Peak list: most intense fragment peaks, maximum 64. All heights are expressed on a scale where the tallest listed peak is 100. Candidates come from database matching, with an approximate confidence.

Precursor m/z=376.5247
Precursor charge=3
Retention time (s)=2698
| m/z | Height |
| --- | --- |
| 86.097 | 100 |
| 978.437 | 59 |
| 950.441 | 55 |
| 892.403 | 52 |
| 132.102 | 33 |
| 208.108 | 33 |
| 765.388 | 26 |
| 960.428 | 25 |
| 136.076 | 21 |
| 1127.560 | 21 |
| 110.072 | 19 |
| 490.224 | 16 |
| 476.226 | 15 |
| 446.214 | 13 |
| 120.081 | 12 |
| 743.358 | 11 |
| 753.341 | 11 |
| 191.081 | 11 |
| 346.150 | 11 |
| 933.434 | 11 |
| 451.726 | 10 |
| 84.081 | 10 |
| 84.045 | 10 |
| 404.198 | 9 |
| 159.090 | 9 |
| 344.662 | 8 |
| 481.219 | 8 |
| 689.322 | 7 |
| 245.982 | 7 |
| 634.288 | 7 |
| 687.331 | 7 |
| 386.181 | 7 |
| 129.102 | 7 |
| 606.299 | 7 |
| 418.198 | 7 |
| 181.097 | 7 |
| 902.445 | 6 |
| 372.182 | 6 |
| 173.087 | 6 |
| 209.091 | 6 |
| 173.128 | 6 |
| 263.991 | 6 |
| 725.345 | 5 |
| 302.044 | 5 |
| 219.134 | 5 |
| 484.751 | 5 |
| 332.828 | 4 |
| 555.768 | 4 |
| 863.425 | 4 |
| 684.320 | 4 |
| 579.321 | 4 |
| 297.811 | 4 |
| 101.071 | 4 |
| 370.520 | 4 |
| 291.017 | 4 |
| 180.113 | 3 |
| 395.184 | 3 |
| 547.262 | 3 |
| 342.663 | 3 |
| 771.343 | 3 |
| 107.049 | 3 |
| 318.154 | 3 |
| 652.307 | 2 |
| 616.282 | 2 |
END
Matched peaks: imm. E-H2O = 84.045; imm. L/I = 86.097; a1+ = 101.071; imm. H = 110.072; imm. F = 120.081; y1+ = 132.102; b3-H2O++ = 173.087; b2-H2O+ = 208.108; b2-NH3+ = 209.091; y2+ = 219.134; b6-NH3++ = 344.662; b3-NH3+ = 346.150; parent-H2O+++ = 370.520; b7-NH3++ = 418.198; b8-H2O++ = 446.214; y8++ = 451.726; b9-NH3++ = 490.224; y5+ = 579.321; b6-H2O+ = 687.331; y7+ = 765.388; b8-NH3+ = 892.403; y8+ = 902.445; parent+ = 1127.560
Matches:
#1 QPHGERFGSL, firm, 99%
Mods: none | Elemental formula: C49H74N16O15 | Monoisotopic mass: 1126.5520 Da | Precursor error: +0.3 ppm | Intensity explained: 52% | Organism: Homo sapiens

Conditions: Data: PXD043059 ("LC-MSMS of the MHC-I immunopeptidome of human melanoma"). The sample is from Homo sapiens. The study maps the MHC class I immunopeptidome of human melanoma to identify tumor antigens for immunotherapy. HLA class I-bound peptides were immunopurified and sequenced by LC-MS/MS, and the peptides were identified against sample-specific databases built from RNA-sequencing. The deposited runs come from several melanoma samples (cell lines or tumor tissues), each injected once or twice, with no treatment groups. Sample conditions: extract: MHC class I immunoprecipitated peptides. Which protease was used? None; the peptides were measured undigested. Instrument = orbitrap.